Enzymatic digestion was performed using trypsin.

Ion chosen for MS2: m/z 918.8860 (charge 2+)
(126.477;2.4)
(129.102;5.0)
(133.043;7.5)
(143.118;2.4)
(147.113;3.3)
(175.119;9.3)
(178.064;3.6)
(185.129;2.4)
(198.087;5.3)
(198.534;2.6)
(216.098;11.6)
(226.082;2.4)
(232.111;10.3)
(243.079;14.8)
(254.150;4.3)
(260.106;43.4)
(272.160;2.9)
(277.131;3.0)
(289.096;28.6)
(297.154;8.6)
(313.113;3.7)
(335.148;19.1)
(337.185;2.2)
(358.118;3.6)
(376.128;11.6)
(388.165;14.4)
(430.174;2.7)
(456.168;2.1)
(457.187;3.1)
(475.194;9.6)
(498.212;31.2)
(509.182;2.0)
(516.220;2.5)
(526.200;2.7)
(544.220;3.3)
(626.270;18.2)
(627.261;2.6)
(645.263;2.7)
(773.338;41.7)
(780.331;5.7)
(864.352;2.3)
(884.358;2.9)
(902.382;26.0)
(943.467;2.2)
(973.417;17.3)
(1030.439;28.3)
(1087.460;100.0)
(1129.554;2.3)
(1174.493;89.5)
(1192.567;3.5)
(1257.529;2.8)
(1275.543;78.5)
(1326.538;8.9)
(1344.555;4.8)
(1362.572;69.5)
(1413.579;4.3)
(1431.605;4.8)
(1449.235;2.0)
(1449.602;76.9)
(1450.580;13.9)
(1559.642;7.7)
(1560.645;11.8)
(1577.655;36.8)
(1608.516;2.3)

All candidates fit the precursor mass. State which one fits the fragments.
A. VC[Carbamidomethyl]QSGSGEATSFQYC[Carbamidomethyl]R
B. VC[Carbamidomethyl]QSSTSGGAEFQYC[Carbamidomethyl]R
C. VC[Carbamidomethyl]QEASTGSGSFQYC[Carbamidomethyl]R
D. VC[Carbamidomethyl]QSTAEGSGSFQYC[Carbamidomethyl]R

B fits best.

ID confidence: very strong
Fragment matches: 175.119 y1; 335.148 y2; 498.212 y3; 626.270 y4; 773.338 y5; 902.382 y6; 973.417 y7; 1030.439 y8; 1087.460 y9; 1174.493 y10; 1275.543 y11; 1362.572 y12; 1449.602 y13; 1577.655 y14; 260.106 b2; 388.165 b3; 475.194 b4; 864.352 b9; 1257.529 y11-H2O; 1344.555 y12-H2O; 1431.605 y13-H2O; 1559.642 y14-H2O; 1560.645 y14-NH3; 780.331 y14-H2O++; 457.187 b4-H2O; 544.220 b5-H2O; 645.263 b6-H2O; 232.111 a2; 198.087 internal-QS-H2O; 216.098 internal-QS; 289.096 internal-C[Carbamidomethyl]Q; 358.118 internal-C[Carbamidomethyl]QS-H2O; 376.128 internal-C[Carbamidomethyl]QS; 133.043 imm C(cam)